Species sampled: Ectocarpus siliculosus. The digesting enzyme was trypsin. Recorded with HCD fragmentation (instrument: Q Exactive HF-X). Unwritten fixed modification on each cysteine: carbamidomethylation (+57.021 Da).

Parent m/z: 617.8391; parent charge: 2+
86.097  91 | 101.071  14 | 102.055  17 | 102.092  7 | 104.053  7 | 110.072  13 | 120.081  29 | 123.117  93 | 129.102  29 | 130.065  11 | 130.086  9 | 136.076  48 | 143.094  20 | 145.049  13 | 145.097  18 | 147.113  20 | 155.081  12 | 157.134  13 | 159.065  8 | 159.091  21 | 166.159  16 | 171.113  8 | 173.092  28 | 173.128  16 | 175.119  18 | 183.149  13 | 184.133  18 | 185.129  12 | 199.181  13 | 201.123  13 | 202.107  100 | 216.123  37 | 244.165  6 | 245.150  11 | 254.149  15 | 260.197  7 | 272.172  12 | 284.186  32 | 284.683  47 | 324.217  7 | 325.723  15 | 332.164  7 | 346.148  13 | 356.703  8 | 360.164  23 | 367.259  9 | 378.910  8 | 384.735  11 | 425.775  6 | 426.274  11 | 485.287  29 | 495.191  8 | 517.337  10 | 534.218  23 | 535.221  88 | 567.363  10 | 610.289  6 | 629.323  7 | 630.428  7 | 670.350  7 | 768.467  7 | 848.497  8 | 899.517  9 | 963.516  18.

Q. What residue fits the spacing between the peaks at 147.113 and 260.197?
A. The gap comes to 113.084. The residue that fits is leucine or isoleucine (L/I), residue mass 113.084.

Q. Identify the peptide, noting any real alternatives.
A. ATVDAM[+15.9949]ISGLLK - 99%

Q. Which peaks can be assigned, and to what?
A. immonium L/I (86.10), y1-H2O (129.10), b2 (173.09), y1 (147.11), a2 (145.10), y9 (963.52), b3-H2O (254.15), b2-H2O (155.08), y5 (517.34), y1-NH3 (130.09), y9-CH4SO (899.52), y8 (848.50), internal-AM[+15.9949]I (332.16), y6 (630.43), y2 (260.20), immonium M (104.05), a3 (244.17)

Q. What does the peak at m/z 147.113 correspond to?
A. The peak at m/z 147.113 is assigned to y1, which represents the last residue (K), charge 1+.

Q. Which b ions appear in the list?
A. b2.